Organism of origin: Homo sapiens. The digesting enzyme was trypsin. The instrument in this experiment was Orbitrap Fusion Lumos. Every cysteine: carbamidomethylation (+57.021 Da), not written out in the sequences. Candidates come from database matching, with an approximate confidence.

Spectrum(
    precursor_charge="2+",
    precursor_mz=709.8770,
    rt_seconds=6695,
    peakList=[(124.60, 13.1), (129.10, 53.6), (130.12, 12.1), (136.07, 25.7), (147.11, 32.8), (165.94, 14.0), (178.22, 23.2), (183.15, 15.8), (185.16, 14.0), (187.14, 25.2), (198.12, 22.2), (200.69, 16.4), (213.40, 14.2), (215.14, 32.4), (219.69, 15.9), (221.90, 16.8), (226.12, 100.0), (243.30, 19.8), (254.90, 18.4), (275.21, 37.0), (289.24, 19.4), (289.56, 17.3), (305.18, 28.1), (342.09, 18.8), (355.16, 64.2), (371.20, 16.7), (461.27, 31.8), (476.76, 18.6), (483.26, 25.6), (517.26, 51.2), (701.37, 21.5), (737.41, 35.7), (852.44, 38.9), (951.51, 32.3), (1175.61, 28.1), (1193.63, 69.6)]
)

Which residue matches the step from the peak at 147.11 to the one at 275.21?
The step is 128.10; lysine (K) has residue mass 128.09 and matches it.

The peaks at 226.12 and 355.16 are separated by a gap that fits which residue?
The gap amounts to 129.04; the matching residue is glutamate (E) at residue mass 129.04.

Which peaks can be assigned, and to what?
y1 +K 147.11, y2 +K 275.21, y4 +AD 461.27, y6 +YI 737.41, y7 +D 852.44, y8 +V 951.51, y10 +EI 1193.63, b2 +PQ 226.12, b3 +E 355.16, y1-H2O 129.10, a2 198.12, imm Y 136.07

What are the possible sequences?
PQEIVDYIADKK, probability 99%

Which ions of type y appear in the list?
y1, y2, y4, y6, y7, y8 and y10.

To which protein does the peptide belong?
Acyl carrier protein, mitochondrial (NDUFAB1, O14561), residues 141 to 152.

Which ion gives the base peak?
m/z 226.12 is labelled b2, which refers to the first 2 residues (PQ), charge 1+.